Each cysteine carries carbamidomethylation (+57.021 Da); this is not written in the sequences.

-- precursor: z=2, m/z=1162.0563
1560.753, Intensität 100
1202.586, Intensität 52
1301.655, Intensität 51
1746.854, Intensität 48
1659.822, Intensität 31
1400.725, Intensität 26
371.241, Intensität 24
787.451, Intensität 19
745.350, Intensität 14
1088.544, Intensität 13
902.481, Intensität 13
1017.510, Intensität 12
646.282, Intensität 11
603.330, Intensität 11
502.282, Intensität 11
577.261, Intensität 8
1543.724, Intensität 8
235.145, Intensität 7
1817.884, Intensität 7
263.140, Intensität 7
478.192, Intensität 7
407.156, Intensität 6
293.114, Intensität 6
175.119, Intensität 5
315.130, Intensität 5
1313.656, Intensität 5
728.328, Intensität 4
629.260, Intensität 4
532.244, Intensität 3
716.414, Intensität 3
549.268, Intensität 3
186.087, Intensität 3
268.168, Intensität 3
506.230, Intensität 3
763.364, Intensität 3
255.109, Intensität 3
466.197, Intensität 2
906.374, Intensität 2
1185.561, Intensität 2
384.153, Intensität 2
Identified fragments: y1 (175.119) | int NA (186.087) | a2 (235.145) | b2 (263.140) | int YE (293.114) | int ENA (315.130) | y3 (371.241) | int YEN (407.156) | int YENA (478.192) | y4 (502.282) | b4 (506.230) | a5 (549.268) | b5 (577.261) | y5 (603.330) | b6-H2O (646.282) | y6 (716.414) | b7-H2O (745.350) | b7 (763.364) | y7 (787.451) | y8 (902.481) | b8-NH3 (906.374) | y9 (1017.510) | y10 (1088.544) | y11-NH3 (1185.561) | y11 (1202.586) | y12 (1301.655) | y13 (1400.725) | y14-NH3 (1543.724) | y14 (1560.753) | y15 (1659.822) | y16 (1746.854) | y17 (1817.884)
Interpretation: VYENASVCVVNADDALTMPVR
Estimated confidence: confident
Mods: only the fixed ones
Precursor mass error: -0.2 ppm
Intensity explained: 95%
Bond coverage: 17 of 20
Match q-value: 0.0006
Taxon: Enterobacter cloacae
Measured neutral mass: 2322.098 Da
Order taken from the database: V1-Y2, E3-N4, P19-V20

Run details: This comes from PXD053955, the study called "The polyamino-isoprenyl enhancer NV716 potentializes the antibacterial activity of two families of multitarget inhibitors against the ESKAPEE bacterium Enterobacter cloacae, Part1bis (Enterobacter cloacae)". Source organism: Enterobacter cloacae. The sample: strain: ATCC 23355; material: cell lysate; extract: streptavidin enrichment of click-labelled proteins. Proteolysis: trypsin. Source instrument: Q Exactive Plus. Note that fragments of known charge are reported as if singly charged.